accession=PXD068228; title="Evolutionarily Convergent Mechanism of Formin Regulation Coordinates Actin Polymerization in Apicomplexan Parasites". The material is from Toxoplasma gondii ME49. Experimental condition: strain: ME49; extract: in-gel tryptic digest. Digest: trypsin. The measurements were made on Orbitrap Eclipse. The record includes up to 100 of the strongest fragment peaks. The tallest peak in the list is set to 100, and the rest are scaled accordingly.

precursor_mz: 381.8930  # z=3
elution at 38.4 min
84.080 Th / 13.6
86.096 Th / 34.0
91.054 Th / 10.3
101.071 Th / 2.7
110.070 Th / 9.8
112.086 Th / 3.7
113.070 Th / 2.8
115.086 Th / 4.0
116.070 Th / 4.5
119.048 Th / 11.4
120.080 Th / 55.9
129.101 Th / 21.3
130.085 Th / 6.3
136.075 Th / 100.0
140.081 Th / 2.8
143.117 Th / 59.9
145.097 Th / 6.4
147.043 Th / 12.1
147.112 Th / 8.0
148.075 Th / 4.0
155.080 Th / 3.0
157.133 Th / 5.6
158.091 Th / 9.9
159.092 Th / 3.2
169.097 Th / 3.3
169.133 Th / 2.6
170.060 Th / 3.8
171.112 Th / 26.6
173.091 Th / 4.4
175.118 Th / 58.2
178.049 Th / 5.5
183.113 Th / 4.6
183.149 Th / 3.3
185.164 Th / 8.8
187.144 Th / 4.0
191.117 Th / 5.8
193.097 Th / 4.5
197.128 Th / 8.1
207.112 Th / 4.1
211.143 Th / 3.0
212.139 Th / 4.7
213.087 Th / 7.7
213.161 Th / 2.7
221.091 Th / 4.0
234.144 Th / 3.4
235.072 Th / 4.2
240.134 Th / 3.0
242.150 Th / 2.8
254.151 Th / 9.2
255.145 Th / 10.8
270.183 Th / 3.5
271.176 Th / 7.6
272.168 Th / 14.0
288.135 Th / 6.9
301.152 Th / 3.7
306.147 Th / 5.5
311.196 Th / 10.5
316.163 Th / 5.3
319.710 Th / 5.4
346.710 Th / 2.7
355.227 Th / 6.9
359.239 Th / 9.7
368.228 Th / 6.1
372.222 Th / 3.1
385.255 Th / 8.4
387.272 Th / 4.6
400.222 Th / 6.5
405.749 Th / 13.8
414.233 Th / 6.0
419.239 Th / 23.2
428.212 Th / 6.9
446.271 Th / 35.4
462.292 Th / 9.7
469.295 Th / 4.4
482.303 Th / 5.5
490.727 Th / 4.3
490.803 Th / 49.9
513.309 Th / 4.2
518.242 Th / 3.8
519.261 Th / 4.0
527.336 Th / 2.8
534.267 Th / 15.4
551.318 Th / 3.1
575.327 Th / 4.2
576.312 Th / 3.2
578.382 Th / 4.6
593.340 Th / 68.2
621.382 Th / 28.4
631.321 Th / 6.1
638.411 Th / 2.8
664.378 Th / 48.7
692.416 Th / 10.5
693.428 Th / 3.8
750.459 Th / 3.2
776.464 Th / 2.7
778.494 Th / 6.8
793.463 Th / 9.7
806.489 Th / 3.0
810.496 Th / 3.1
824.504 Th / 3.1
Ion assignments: 86.096 = imm L/I; 112.086 = imm R-17; 136.075 = imm Y; 158.091 = y1-17; 175.118 = y1; 193.097 = a2; 221.091 = b2; 271.176 = y2-17; 311.196 = y5-17(2+); 316.163 = b3-18; 319.710 = y5(2+); 346.710 = y6-17(2+); 355.227 = y6(2+); 368.228 = y3-17; 385.255 = y3; 405.749 = y7(2+); 462.292 = y8(2+); 490.803 = y9(2+); 621.382 = y5-17; 638.411 = y5; 692.416 = y6-17; 793.463 = y7-17; 810.496 = y7
Best candidate: YGLTAPRPLR (99%)
Elemental formula: C52H86N16O13; Theoretical neutral mass: 1142.6560 Da; Matched intensity: 35%; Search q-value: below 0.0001; Organism: Toxoplasma gondii; Order taken from the database: P6-R7, P8-L9
Apparently also in the isolation window: IKGDVPDFPR (3+), giving 414.233 = b4; 419.239 = y3; 534.267 = y4; 631.321 = y5